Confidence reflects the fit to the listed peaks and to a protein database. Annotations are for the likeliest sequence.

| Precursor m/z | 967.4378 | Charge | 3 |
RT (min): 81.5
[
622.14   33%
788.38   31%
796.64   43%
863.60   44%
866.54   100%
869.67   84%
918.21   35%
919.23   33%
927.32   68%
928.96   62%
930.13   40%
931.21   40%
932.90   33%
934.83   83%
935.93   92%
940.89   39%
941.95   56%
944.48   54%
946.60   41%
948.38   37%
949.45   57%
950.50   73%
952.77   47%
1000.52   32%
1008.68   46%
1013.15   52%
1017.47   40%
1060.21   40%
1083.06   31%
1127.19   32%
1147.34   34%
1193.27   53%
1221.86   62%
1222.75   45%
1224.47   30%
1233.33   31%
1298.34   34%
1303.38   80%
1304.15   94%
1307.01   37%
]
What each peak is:
- y5, 622.14
- y8 +EM[Oxidation]D, 1013.15
- y22^3+, 869.67
- b16^2+, 944.48
Match: FFYGPDTYFGHEVTLLEM[Oxidation]DGQFDR [0.90]
Elemental formula: C134H182N30O41S; Monoisotopic mass: 2899.2799 Da; Mass error: +4.0 ppm; Matched intensity: 11%; Backbone bonds with an ion: 3 of 23; Order taken from the database: Y3-L16, E17-D19, G20-R24

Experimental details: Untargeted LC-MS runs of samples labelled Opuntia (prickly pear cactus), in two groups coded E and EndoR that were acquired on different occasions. Protein cleavage by trypsin. Fragmentation | CID. Fragment tolerance: 0.5 m/z.